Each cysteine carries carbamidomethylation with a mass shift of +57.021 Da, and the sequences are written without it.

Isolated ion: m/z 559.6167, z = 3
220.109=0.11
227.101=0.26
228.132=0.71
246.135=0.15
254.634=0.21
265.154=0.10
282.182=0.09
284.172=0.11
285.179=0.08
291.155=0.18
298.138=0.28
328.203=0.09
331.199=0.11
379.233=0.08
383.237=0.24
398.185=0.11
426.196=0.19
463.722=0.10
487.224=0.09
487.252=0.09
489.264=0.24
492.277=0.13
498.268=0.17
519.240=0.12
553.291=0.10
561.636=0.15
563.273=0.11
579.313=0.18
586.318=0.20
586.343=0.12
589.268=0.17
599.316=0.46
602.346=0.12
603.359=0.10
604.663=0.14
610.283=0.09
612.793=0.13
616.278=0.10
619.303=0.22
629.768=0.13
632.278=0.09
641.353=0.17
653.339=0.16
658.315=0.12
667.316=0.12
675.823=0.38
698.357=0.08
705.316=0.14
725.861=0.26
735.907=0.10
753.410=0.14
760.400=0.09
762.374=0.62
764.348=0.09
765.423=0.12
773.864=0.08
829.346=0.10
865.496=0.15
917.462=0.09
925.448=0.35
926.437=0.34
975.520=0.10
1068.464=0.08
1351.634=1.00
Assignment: LNVPEAQYYTDVHK
Assignment confidence: very strong, 99%
Monoisotopic mass: 1675.8206 Da | Precursor error: +4.6 ppm | Bonds covered: 9 of 13 | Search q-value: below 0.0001 | From protein: S1/P1 Nuclease (SAMN05444388_110104, A0A1M5SRC4) | Protein's organism: Flavobacterium johnsoniae | Neutral mass: 1675.828 Da | Order not shown by the fragments: L1-N2, P4-E5, A6-Q7, H13-K14
Peak identities:
228.132	b2
284.172	y2
291.155	y5-H2O++
298.138	PEA internal
383.237	y3
426.196	PEAQ internal
498.268	y4
553.291	b5
599.316	y5
667.316	y11-NH3++
675.823	y11++
762.374	y6
773.864	y13-NH3++
925.448	y7

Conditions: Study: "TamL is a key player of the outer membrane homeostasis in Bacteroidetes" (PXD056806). Sample organism: Flavobacterium johnsoniae. Conditions of this sample: medium: CYE medium. Enzymatic digestion was performed using trypsin. Tandem mass spectra were obtained on timsTOF Pro.